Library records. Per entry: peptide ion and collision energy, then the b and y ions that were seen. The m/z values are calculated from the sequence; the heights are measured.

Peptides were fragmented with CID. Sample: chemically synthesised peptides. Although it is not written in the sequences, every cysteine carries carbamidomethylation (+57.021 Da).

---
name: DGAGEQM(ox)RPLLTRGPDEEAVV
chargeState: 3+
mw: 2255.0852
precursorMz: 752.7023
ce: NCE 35
ms2:
  217.155: 5  # y2
  244.093: 3  # b3
  288.192: 2  # y3
  301.114: 2  # b4
  417.234: 2  # y4
  430.157: 4  # b5
  431.180: 2  # b8²⁺
  486.243: 2  # y9²⁺
  536.248: 5  # b10²⁺
  536.767: 5  # y10²⁺
  546.277: 3  # y5
  558.215: 4  # b6
  592.790: 10  # b11²⁺
  593.309: 10  # y11²⁺
  643.314: 9  # b12²⁺
  661.304: 6  # y6
  698.378: 28  # y13²⁺
  705.251: 46  # b7
  721.364: 43  # b13²⁺
  758.357: 2  # y7
  776.428: 6  # y14²⁺
  798.402: 4  # b15²⁺
  815.378: 7  # y8
  849.946: 8  # y15²⁺
  855.915: 21  # b16²⁺
  861.352: 10  # b8
  913.975: 14  # y16²⁺
  920.436: 29  # b17²⁺
  958.405: 7  # b9
  971.479: 5  # y9
  978.496: 9  # y17²⁺
  984.958: 85  # b18²⁺
  1007.007: 16  # y18²⁺
  1020.476: 1000  # b19²⁺
  1042.526: 3  # y19²⁺
  1070.010: 383  # b20²⁺
  1071.036: 164  # y20²⁺
  1071.489: 164  # b10
  1072.527: 17  # y10
  1184.573: 1  # b11
  1185.611: 2  # y11
  1285.620: 1  # b12
  1298.695: 1  # y12
  1395.748: 1  # y13
  1551.849: 1  # y14

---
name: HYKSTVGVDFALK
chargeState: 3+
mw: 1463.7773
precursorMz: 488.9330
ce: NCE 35
ms2:
  147.113: 29  # y1
  151.068: 2  # b2²⁺
  166.121: 2  # y3²⁺
  215.116: 48  # b3²⁺
  258.632: 15  # b4²⁺
  260.197: 31  # y2
  297.168: 5  # y5²⁺
  301.130: 149  # b2
  309.156: 39  # b5²⁺
  331.234: 40  # y3
  346.703: 23  # y6²⁺
  358.690: 141  # b6²⁺
  375.213: 38  # y7²⁺
  387.201: 37  # b7²⁺
  424.747: 97  # y8²⁺
  429.224: 75  # b3
  436.735: 97  # b8²⁺
  478.302: 315  # y4
  516.257: 43  # b4
  518.787: 16  # y10²⁺
  567.783: 50  # b10²⁺
  582.835: 54  # y11²⁺
  593.329: 356  # y5
  603.301: 206  # b11²⁺
  617.304: 42  # b5
  659.843: 139  # b12²⁺
  664.366: 270  # y12²⁺
  692.398: 153  # y6
  716.373: 60  # b6
  749.419: 1000  # y7
  773.394: 19  # b7
  848.488: 79  # y8
  872.462: 16  # b8
  949.535: 9  # y9
  987.489: 6  # b9
  1036.567: 24  # y10
  1134.558: 3  # b10
  1205.595: 4  # b11

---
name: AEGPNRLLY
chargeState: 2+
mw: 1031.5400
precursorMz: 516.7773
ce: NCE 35
ms2:
  182.081: 308  # y1
  201.087: 86  # b2
  258.108: 24  # b3
  295.165: 132  # y2
  313.156: 3  # b6²⁺
  369.698: 48  # b7²⁺
  388.227: 51  # y6²⁺
  408.249: 44  # y3
  416.737: 525  # y7²⁺
  426.240: 1000  # b8²⁺
  469.204: 9  # b5
  481.259: 36  # y8²⁺
  564.350: 20  # y4
  625.305: 70  # b6
  678.393: 8  # y5
  738.389: 231  # b7
  775.446: 49  # y6
  832.468: 275  # y7
  851.473: 744  # b8
  961.510: 1  # y8

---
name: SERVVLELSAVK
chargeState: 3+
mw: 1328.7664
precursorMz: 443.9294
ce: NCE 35
ms2:
  147.113: 73  # y1
  159.113: 8  # y3²⁺
  187.095: 13  # b3²⁺
  202.629: 12  # y4²⁺
  217.082: 42  # b2
  236.629: 17  # b4²⁺
  246.181: 107  # y2
  259.171: 144  # y5²⁺
  286.164: 388  # b5²⁺
  317.218: 173  # y3
  323.692: 54  # y6²⁺
  342.706: 670  # b6²⁺
  373.183: 134  # b3
  380.234: 783  # y7²⁺
  404.250: 788  # y4
  407.227: 792  # b7²⁺
  429.768: 107  # y8²⁺
  463.769: 405  # b8²⁺
  472.251: 196  # b4
  479.303: 3  # y9²⁺
  507.285: 143  # b9²⁺
  517.334: 943  # y5
  542.803: 114  # b10²⁺
  557.353: 156  # y10²⁺
  571.320: 735  # b5
  592.338: 160  # b11²⁺
  621.874: 45  # y11²⁺
  646.377: 1000  # y6
  684.404: 274  # b6
  759.461: 450  # y7
  813.446: 219  # b7
  858.529: 8  # y8
  926.531: 7  # b8
  1013.563: 1  # b9
  1084.600: 19  # b10

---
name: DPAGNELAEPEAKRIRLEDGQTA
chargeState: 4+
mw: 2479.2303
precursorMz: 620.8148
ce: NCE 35
ms2:
  191.103: 55  # y2
  213.087: 81  # b2
  284.124: 188  # b3
  319.161: 2  # y3
  341.146: 80  # b4
  376.183: 12  # y4
  386.879: 3  # y10³⁺
  429.577: 6  # y11³⁺
  453.256: 11  # y12³⁺
  455.188: 53  # b5
  491.210: 15  # y5
  493.579: 35  # b14³⁺
  496.271: 11  # y13³⁺
  501.764: 14  # y9²⁺
  531.274: 21  # b15³⁺
  571.636: 51  # y15³⁺
  579.815: 40  # y10²⁺
  583.308: 260  # b16³⁺
  584.231: 376  # b6
  595.315: 76  # y16³⁺
  620.252: 3  # y6
  643.862: 13  # y11²⁺
  661.815: 11  # b13²⁺
  664.017: 100  # b18³⁺
  679.381: 48  # y12²⁺
  697.315: 421  # b7
  714.038: 201  # y19³⁺
  721.366: 386  # b20³⁺
  733.045: 882  # y20³⁺
  733.336: 882  # y7
  739.865: 112  # b14²⁺
  743.902: 34  # y13²⁺
  768.352: 172  # b8
  792.429: 1000  # y14²⁺
  796.407: 22  # b15²⁺
  856.950: 235  # y15²⁺
  874.458: 78  # b16²⁺
  889.437: 10  # y8
  892.469: 429  # y16²⁺
  897.395: 163  # b9
  949.010: 66  # y17²⁺
  994.448: 4  # b10
  995.521: 22  # b18²⁺
  1002.521: 3  # y9
  1013.532: 21  # y18²⁺
  1053.035: 8  # b19²⁺
  1070.553: 1  # y19²⁺
  1081.545: 17  # b20²⁺
  1099.064: 1  # y20²⁺
  1123.490: 4  # b11
  1134.583: 1  # y21²⁺
  1145.575: 8  # b21²⁺
  1158.623: 1  # y10
  1194.527: 1  # b12
  1196.099: 1  # b22²⁺
  1286.718: 1  # y11
  1322.622: 1  # b13

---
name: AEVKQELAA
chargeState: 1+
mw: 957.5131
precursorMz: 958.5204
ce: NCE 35
ms2:
  300.155: 3  # b3
  428.250: 29  # b4
  531.277: 14  # y5
  556.309: 129  # b5
  659.372: 59  # y6
  685.352: 168  # b6
  758.441: 179  # y7
  798.436: 548  # b7
  869.473: 1000  # b8
  887.483: 13  # y8

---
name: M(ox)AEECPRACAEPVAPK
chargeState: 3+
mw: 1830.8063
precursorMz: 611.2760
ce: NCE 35
ms2:
  219.080: 86  # b2
  244.166: 40  # y2
  256.166: 15  # y5²⁺
  315.203: 13  # y3
  348.122: 83  # b3
  356.205: 8  # y7²⁺
  414.271: 12  # y4
  436.221: 9  # y8²⁺
  445.678: 10  # b7²⁺
  477.165: 41  # b4
  481.197: 6  # b8²⁺
  511.324: 99  # y5
  549.790: 20  # y10²⁺
  561.212: 22  # b9²⁺
  596.731: 85  # b10²⁺
  598.316: 566  # y11²⁺
  637.196: 36  # b5
  640.366: 19  # y6
  661.252: 42  # b11²⁺
  678.332: 335  # y12²⁺
  709.779: 17  # b12²⁺
  711.404: 39  # y7
  734.248: 83  # b6
  742.853: 702  # y13²⁺
  759.313: 35  # b13²⁺
  794.831: 63  # b14²⁺
  807.374: 1000  # y14²⁺
  843.358: 240  # b15²⁺
  871.434: 11  # y8
  890.349: 6  # b7
  942.471: 10  # y9
  961.387: 8  # b8
  1121.417: 1  # b9
  1192.454: 1  # b10
  1195.625: 3  # y11
  1321.497: 6  # b11

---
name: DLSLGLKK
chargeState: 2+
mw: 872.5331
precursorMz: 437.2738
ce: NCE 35
ms2:
  147.113: 45  # y1
  223.160: 2  # y4²⁺
  229.118: 201  # b2
  275.208: 35  # y2
  279.702: 9  # y5²⁺
  316.150: 104  # b3
  323.218: 100  # y6²⁺
  379.760: 642  # y7²⁺
  388.292: 29  # y3
  429.234: 351  # b4
  445.313: 216  # y4
  486.256: 26  # b5
  558.397: 212  # y5
  599.340: 51  # b6
  645.429: 1000  # y6
  727.435: 17  # b7
  758.513: 3  # y7

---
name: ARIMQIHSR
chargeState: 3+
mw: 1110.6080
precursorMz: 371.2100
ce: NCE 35
ms2:
  171.118: 6  # b3²⁺
  175.119: 125  # y1
  200.109: 263  # y3²⁺
  228.146: 46  # b2
  236.639: 16  # b4²⁺
  256.651: 100  # y4²⁺
  262.151: 514  # y2
  300.668: 149  # b5²⁺
  320.680: 31  # y5²⁺
  341.230: 86  # b3
  357.210: 63  # b6²⁺
  386.200: 35  # y6²⁺
  399.210: 1000  # y3
  425.739: 136  # b7²⁺
  442.742: 50  # y7²⁺
  469.255: 44  # b8²⁺
  472.270: 280  # b4
  512.294: 319  # y4
  520.793: 13  # y8²⁺
  600.329: 490  # b5
  640.353: 40  # y5
  713.413: 175  # b6
  771.393: 6  # y6
  850.472: 1  # b7
  884.477: 1  # y7

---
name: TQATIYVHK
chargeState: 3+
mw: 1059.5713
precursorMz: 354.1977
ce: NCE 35
ms2:
  142.589: 1  # y2²⁺
  147.113: 28  # y1
  192.124: 24  # y3²⁺
  230.114: 178  # b2
  273.655: 140  # y4²⁺
  284.172: 33  # y2
  301.151: 42  # b3
  330.197: 49  # y5²⁺
  380.721: 52  # y6²⁺
  383.240: 129  # y3
  402.198: 67  # b4
  416.240: 1000  # y7²⁺
  457.740: 44  # b8²⁺
  480.269: 155  # y8²⁺
  515.282: 46  # b5
  546.303: 148  # y4
  659.388: 28  # y5
  678.346: 8  # b6
  760.435: 5  # y6
  777.414: 1  # b7